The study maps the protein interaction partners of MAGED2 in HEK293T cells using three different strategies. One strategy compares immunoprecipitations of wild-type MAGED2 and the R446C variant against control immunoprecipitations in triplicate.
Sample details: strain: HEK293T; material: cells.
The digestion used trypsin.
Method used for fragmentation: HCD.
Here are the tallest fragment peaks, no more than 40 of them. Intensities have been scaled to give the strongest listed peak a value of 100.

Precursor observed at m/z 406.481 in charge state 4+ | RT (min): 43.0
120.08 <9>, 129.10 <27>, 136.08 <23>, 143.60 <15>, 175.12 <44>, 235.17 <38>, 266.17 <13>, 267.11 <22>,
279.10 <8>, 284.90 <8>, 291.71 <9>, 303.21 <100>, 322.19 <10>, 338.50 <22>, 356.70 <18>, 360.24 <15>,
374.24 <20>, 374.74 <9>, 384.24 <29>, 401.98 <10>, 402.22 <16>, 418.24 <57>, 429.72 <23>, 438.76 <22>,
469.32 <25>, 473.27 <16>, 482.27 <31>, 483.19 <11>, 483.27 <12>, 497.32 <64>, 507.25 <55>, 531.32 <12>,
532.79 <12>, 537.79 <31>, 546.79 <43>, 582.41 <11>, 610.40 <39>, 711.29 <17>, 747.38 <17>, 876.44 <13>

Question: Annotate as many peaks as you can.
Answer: 175.12 is y1+ +R, 303.21 is y2+ +K, 418.24 is y3+ +D, 531.32 is y4+ +I, 266.17 is y4++, 876.44 is y7+ +ESE, 507.25 is y8++ +H, 338.50 is y8+++, 384.24 is b3+ +LRN, 497.32 is b4+ +I, 610.40 is b5+ +L, 482.27 is b8++ +HES, 546.79 is b9++ +E, 143.60 is y2-NH3++, 429.72 is y7-H2O++, 473.27 is b8-H2O++, 537.79 is b9-H2O++, 469.32 is a4+, 582.41 is a5+, 401.98 is p-H2O++++, 402.22 is p-NH3++++, 267.11 is internal-HE, 483.19 is internal-HESE

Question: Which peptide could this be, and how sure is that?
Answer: LRNILHESEIDKR (prob. 0.99)